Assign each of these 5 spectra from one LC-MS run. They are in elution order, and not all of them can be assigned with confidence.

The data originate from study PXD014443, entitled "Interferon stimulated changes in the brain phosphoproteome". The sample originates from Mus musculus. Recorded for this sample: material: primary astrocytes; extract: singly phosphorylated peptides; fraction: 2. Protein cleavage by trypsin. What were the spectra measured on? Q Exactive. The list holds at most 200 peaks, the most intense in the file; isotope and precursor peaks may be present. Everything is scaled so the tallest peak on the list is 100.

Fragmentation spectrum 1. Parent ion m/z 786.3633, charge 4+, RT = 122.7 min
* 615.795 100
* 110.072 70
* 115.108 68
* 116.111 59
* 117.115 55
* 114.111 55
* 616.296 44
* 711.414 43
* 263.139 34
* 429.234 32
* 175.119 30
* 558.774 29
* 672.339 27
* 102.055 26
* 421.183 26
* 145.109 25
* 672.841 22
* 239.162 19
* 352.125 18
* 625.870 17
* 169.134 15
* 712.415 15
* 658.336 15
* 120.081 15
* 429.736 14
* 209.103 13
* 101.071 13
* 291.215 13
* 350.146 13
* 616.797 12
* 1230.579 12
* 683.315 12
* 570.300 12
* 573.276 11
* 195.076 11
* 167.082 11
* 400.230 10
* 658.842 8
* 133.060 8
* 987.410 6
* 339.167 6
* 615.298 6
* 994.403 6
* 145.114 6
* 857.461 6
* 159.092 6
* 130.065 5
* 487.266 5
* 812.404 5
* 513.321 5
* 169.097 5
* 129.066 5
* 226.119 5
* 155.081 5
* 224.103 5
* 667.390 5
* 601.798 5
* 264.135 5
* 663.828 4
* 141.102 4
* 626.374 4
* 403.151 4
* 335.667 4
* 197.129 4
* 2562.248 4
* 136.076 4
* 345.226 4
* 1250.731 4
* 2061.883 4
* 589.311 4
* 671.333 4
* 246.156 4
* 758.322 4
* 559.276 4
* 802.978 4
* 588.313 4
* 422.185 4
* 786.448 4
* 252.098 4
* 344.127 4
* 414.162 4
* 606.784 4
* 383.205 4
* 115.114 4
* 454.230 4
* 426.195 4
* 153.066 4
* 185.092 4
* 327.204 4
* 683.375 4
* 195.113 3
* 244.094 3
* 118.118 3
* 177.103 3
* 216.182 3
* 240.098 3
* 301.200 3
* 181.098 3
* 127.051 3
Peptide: unknown

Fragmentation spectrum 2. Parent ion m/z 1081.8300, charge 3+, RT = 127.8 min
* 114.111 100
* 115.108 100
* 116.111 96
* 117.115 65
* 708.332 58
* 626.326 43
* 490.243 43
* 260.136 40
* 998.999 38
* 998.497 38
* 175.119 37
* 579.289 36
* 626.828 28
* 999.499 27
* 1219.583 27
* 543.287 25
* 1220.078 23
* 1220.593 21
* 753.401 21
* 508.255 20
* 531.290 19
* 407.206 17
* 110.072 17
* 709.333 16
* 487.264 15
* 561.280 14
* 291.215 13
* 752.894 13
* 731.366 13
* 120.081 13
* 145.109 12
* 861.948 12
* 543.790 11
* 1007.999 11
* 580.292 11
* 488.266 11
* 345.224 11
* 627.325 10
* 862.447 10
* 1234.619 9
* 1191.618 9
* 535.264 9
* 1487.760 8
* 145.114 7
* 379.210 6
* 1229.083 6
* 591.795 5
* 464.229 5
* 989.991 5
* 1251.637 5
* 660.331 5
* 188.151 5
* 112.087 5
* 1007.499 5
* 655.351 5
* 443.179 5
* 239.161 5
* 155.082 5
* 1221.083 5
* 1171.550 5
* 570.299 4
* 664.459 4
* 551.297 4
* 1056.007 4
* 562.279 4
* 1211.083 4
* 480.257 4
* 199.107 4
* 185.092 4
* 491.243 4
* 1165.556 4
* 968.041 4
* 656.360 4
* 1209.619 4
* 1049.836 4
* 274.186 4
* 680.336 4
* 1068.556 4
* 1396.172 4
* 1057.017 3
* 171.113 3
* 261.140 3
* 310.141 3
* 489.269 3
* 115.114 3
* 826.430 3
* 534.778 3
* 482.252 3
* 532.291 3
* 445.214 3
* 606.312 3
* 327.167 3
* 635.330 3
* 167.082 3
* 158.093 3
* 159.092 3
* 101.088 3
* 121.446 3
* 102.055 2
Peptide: unidentified

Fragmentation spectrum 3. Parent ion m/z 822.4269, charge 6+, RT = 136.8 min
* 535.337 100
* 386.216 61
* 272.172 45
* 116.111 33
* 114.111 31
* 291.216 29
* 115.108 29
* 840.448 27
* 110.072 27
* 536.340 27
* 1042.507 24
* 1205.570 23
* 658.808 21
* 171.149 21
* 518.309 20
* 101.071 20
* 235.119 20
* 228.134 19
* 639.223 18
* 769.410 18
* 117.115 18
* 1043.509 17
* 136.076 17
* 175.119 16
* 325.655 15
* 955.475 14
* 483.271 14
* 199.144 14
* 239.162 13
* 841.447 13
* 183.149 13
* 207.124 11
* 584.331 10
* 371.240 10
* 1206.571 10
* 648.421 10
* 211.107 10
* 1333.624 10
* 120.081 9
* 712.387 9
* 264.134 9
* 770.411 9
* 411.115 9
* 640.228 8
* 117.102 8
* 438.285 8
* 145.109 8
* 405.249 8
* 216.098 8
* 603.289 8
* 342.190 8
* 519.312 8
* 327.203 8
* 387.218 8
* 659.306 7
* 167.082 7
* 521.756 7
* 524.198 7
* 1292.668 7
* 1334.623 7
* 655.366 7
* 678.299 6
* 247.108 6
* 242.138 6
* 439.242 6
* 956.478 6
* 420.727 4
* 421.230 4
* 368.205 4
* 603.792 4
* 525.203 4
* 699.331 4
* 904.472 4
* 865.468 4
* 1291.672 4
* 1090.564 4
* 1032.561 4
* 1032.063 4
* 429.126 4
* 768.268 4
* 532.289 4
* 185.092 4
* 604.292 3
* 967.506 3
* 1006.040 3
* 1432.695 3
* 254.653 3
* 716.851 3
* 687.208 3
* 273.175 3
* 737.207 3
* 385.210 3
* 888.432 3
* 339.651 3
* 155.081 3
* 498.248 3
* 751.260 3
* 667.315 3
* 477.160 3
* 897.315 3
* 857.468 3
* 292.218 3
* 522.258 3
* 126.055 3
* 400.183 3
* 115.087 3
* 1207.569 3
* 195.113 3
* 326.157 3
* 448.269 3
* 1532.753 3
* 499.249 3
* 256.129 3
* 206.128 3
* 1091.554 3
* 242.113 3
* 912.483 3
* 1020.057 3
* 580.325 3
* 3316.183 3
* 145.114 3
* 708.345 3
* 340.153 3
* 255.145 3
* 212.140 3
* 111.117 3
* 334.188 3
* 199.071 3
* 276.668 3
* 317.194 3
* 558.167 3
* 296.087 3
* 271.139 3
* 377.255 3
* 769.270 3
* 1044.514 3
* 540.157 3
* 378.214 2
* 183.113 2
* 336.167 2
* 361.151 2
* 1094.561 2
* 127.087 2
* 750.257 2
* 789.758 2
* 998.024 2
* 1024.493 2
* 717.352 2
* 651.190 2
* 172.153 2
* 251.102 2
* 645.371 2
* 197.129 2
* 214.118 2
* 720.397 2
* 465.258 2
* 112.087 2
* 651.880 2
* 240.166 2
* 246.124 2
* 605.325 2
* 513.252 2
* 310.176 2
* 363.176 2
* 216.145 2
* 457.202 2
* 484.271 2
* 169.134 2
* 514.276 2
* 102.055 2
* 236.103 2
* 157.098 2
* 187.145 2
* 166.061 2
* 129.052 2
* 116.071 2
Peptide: no reliable match

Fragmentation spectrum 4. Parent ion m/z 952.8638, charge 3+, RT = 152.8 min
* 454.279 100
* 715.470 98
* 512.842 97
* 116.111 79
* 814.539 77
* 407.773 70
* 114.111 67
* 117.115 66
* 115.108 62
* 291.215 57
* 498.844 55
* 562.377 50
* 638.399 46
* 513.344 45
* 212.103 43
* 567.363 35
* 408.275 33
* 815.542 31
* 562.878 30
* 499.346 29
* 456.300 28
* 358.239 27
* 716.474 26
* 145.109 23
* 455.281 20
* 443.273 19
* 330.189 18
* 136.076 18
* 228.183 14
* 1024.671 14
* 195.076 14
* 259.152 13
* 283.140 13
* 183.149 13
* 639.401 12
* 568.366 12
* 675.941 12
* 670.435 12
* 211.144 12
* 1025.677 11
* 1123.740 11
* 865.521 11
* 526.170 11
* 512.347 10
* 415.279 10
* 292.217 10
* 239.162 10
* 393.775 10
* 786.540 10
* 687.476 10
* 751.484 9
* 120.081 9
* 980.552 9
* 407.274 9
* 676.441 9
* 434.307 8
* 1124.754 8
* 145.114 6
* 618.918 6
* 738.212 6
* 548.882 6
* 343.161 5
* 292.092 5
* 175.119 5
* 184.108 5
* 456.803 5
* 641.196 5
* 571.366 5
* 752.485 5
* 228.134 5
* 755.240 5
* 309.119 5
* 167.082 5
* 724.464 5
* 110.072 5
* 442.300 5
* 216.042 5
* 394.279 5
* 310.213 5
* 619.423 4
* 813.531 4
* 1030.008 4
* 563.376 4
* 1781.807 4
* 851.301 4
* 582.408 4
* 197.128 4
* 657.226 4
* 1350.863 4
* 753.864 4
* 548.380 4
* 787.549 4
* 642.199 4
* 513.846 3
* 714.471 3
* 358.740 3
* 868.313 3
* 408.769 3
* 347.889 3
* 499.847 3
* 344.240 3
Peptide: none found

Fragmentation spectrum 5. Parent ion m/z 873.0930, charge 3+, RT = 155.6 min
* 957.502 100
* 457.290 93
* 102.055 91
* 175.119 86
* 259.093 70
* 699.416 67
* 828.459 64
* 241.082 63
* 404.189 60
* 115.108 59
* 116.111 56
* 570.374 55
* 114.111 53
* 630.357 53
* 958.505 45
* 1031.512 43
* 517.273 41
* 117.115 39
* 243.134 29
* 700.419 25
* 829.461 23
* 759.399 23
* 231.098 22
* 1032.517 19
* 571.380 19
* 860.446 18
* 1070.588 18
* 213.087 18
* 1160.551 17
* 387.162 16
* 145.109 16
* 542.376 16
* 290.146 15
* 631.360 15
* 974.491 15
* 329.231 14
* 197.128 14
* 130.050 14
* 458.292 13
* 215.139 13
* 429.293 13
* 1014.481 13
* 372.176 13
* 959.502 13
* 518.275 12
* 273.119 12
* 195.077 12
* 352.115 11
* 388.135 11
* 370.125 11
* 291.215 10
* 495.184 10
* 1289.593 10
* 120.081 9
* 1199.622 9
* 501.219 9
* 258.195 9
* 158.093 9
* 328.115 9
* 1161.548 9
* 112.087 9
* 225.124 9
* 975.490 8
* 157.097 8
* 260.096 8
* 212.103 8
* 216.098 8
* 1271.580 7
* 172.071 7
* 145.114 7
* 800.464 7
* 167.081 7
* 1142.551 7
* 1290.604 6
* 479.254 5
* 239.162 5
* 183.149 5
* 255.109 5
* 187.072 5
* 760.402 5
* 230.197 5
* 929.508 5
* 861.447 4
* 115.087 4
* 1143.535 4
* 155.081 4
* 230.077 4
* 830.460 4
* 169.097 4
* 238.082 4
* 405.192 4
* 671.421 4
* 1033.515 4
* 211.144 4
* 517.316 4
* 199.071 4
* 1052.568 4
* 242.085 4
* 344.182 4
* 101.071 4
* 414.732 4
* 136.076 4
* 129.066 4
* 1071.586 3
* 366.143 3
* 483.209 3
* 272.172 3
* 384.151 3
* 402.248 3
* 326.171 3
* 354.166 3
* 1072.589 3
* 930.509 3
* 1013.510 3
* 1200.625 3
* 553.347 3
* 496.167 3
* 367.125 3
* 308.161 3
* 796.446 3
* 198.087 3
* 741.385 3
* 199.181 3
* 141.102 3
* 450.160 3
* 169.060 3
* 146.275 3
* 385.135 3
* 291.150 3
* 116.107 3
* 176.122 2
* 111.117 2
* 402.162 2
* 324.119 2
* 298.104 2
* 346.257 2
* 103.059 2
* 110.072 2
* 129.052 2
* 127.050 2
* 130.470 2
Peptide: not identified